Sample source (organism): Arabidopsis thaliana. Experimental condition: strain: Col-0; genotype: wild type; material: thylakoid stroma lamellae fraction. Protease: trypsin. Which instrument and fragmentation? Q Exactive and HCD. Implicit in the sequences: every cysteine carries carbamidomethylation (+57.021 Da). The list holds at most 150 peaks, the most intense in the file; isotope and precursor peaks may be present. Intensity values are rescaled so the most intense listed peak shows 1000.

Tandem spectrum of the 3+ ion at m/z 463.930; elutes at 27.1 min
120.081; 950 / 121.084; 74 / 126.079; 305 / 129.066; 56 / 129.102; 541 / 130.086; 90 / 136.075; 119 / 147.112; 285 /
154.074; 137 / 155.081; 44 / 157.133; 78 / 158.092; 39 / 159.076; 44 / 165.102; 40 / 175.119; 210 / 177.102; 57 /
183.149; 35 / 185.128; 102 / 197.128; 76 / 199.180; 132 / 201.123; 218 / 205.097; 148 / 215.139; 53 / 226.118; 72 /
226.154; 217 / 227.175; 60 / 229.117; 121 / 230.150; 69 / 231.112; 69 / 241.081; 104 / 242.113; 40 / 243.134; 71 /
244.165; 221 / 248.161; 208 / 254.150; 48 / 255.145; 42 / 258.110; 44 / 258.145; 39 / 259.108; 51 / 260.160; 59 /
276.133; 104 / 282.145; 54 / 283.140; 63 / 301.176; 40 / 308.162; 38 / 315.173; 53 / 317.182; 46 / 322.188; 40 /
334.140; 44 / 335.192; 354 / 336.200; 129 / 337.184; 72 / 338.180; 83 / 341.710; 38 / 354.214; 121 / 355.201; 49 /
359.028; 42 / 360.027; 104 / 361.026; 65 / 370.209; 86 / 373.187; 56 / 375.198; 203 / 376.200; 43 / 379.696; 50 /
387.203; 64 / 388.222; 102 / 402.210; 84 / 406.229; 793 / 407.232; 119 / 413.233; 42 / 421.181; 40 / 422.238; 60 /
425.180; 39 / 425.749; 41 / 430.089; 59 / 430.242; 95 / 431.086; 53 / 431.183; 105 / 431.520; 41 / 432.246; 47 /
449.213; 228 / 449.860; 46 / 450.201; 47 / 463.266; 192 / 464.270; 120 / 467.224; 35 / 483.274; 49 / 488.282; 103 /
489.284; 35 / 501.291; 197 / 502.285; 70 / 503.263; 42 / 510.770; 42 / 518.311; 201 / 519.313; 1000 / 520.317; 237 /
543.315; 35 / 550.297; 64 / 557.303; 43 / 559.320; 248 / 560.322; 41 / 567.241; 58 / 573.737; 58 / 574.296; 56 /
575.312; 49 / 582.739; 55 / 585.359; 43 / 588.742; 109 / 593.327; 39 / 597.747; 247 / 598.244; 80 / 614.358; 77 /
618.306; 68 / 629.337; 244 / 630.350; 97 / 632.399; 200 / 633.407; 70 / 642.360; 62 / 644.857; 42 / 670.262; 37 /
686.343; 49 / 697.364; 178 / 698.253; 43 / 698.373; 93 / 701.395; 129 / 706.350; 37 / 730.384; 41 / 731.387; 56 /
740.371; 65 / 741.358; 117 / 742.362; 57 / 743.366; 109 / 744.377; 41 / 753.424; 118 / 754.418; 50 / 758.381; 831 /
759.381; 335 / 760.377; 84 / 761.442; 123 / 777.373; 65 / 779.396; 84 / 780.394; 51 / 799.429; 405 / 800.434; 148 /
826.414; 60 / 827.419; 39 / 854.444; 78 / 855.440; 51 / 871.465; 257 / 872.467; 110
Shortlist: {"KPQFQEIIASTK": "near certain"}
Modifications: none
Elemental formula: C63H104N16O19
Calculated monoisotopic mass: 1388.7664 Da
Bonds covered: 9 of 11
Source protein: ATP synthase subunit alpha, chloroplastic (atpA, P56757)
Protein positions: 469-480
Cleavage: one end was not made by the enzyme
Order not fixed by the main ion series: K1-P2, F4-Q5
Fragment ions:
519.313 → y5
120.081 → imm(F)
758.381 → b6
406.229 → y4
129.102 → y1-H2O
335.192 → y3
759.381 → b6 13C
147.112 → y1
871.465 → b7
629.337 → b5
520.317 → y5 13C
226.154 → b2
248.161 → y2
632.399 → y6
199.180 → int(II-CO)
336.200 → b3-H2O
761.442 → y7
354.214 → b3
407.232 → y4 13C
741.358 → b6-NH3
872.467 → b7 13C
743.366 → int(PQFQEI)
276.133 → int(QF)
388.222 → y4-H2O
185.128 → int(IA)
130.086 → y1-NH3
157.133 → int(IA-CO)
854.444 → b7-NH3
121.084 → imm(F) 13C
226.118 → int(PQ)
337.184 → b3-NH3
243.134 → int(EI)
633.407 → y6 13C
502.285 → y5-NH3
230.150 → y2-H2O
740.371 → b6-H2O
227.175 → int(II)
260.160 → y5 2+
742.362 → b6-NH3 13C
574.296 → y10-NH3 2+
373.187 → int(PQF)
315.173 → b5 2+
215.139 → int(EI-CO)
379.696 → b6 2+
483.274 → b4-H2O
317.182 → y3-H2O
258.110 → int(QE)
159.076 → int(AS)
730.384 → a6